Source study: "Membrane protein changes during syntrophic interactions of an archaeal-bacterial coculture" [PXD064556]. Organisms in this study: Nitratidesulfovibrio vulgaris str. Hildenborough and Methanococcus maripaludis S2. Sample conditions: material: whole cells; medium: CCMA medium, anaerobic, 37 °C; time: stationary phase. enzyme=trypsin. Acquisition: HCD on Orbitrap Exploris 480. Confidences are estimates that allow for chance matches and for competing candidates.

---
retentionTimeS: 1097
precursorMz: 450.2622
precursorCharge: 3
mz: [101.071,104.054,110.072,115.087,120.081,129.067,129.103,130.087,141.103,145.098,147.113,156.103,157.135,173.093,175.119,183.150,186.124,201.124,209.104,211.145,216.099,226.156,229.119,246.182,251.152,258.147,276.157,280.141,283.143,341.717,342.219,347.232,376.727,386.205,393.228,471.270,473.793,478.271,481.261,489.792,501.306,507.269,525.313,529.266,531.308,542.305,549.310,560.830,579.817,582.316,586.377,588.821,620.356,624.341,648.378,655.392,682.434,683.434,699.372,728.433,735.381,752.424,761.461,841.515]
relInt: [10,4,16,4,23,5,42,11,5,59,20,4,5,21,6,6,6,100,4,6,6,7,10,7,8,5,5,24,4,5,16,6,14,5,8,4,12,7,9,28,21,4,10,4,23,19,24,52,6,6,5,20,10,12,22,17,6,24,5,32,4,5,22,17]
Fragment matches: 147.113 -> y1, 276.157 -> y2, 501.306 -> y4, 251.152 -> y4++, 728.433 -> y7, 841.515 -> y8, 489.792 -> y9++, 525.313 -> y10++, 560.830 -> y11++, 229.119 -> b2, 735.381 -> b8, 129.103 -> y1-H2O, 130.087 -> y1-NH3, 258.147 -> y2-H2O, 201.124 -> a2, 280.141 -> AAH internal, 393.228 -> IAAH internal, 110.072 -> Imm-H
Candidate peptides:
1. DIAAHLGGLPKEK 99%
Mass error: +10.2 ppm
Bond coverage: 9 of 12
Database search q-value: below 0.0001
Taxon: Nitratidesulfovibrio vulgaris
Precursor neutral mass: 1347.765 Da
Residues whose order the peaks leave open: D1-I2, P10-K11
Looks chimeric with: TADDGKLVAMTVK [z=3] - 173.093 -> b2, 246.182 -> y2, 347.232 -> y3, 478.271 -> y4, 549.310 -> y5, 648.378 -> y6, 761.461 -> y7